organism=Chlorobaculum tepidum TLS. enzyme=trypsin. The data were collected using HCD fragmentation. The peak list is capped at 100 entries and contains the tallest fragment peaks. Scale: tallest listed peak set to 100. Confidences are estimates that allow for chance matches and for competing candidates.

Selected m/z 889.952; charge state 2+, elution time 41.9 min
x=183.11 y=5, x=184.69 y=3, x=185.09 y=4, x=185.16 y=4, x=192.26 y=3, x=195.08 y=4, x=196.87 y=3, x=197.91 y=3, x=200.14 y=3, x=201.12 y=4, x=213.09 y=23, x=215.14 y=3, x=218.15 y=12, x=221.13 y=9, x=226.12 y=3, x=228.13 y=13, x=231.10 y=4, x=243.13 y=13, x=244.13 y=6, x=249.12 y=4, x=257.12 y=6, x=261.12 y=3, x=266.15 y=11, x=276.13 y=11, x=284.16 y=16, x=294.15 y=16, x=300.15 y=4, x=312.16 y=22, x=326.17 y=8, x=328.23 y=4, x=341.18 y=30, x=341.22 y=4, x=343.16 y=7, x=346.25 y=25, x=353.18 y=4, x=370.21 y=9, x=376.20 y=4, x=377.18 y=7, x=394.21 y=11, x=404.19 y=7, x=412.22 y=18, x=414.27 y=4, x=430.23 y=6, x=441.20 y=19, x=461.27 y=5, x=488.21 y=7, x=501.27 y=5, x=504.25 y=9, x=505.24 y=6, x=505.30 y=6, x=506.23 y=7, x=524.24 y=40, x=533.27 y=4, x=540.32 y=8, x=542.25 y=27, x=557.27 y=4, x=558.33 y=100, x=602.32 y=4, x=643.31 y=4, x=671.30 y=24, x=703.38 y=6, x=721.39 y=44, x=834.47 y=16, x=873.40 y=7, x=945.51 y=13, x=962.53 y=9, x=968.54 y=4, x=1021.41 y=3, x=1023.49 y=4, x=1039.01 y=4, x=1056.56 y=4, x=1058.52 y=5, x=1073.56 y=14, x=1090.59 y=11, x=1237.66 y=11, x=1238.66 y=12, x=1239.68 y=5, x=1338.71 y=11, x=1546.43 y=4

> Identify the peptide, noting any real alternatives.
  [-17.0265]-QSIETFQQLYPDKAK (firm)

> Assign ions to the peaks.
185.09 → int. PD-CO
200.14 → y2-H2O
201.12 → y2-NH3
213.09 → int. PD
215.14 → int. IE-CO
218.15 → y2
221.13 → int. TF-CO
231.10 → int. ET
243.13 → int. IE
244.13 → int. DK
249.12 → int. TF
257.12 → int. QQ
261.12 → int. YP
276.13 → int. FQ
284.16 → a3
294.15 → b3-H2O
312.16 → b3
328.23 → y3-H2O
341.18 → int. PDK
346.25 → y3
370.21 → int. QQL
377.18 → int. TFQ
404.19 → int. FQQ
412.22 → int. PDKA
441.20 → b4
461.27 → y4
504.25 → int. YPDK
505.24 → int. TFQQ
506.23 → int. ETFQ
524.24 → b5-H2O
533.27 → int. QQLY
540.32 → y5-H2O
542.25 → b5
558.33 → y5
671.30 → b6-H2O
703.38 → y6-H2O
721.39 → y6
834.47 → y7
945.51 → y8-NH3
962.53 → y8
1058.52 → b9
1073.56 → y9-NH3
1090.59 → y9
1237.66 → y10
1238.66 → y10 M+1
1338.71 → y11